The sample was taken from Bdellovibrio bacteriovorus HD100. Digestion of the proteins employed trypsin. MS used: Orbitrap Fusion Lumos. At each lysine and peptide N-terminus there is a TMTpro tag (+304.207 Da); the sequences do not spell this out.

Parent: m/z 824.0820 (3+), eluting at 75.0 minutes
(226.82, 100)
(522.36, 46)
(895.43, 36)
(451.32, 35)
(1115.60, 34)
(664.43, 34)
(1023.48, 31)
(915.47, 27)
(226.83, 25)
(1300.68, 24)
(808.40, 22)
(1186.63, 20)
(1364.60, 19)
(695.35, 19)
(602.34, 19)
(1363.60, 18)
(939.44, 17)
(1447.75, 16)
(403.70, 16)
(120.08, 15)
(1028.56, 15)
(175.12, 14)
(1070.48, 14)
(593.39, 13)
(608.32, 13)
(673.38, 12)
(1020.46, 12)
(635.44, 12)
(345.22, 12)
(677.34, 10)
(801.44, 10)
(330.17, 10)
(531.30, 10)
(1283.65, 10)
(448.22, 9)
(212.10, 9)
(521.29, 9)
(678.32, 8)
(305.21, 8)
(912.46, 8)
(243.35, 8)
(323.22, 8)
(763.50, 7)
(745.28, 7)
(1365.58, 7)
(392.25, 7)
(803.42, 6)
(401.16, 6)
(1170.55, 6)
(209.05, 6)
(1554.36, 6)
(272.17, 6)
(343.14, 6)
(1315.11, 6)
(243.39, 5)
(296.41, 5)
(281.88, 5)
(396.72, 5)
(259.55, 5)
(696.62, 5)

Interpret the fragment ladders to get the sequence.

The precursor ion at m/z 824.0820 carries charge 3+, so its neutral mass is 2469.224 Da.

y series, reading in from the C-terminus, initial value water plus a proton (19.018):
y1 175.12: +156.10 = R
y3 345.22: +170.10 = a gap, perhaps A + V, or G + L/I
y4 531.30: +186.08 = W
y5 602.34: +71.04 = A
y6 673.38: +71.04 = A
y7 801.44: +128.06 = Q
y8 915.47: +114.03 = N
y9 1028.56: +113.09 = L/I
y10 1115.60: +87.04 = S
y11 1186.63: +71.03 = A
y12 1300.68: +114.05 = N
y13 1447.75: +147.07 = F
What remains between the final y ion and the whole peptide (MH+)? 1022.48 = a stretch that the mass alone does not identify

With a proton (1.007) as the starting point, the b ladder from the N-terminus reads:
b1 392.25: +391.24 = S with the terminal +304.21
b2 521.29: +129.04 = E
b3 608.32: +87.03 = S
b4 695.35: +87.03 = S
b6 895.43: +200.08 = a gap, perhaps A + E, or C + P
b7 1023.48: +128.05 = Q
b8 1170.55: +147.07 = F

Partial sequence: SESS[200.08]QFNASLNQAAW[170.10]R. Any L could be I.

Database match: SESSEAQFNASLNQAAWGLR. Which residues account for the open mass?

200.08 = EA (calculated 200.080)
170.10 = GL (calculated 170.106)
Whole peptide: calculated 2469.221 Da, measured 2469.224.

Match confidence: 0.99
Fragment ions: imm(F) at 120.08, y1 at 175.12, tag ion at 305.21, y3 at 345.22, b1 at 392.25, b2 at 521.29, y4 at 531.30, y5 at 602.34, b3 at 608.32, y6 at 673.38, b4-18 at 677.34, b4 at 695.35, y7 at 801.44, b6 at 895.43, y8 at 915.47, b7 at 1023.48, y9 at 1028.56, y10 at 1115.60, b8 at 1170.55, y11 at 1186.63, y12-17 at 1283.65, y12 at 1300.68, y13 at 1447.75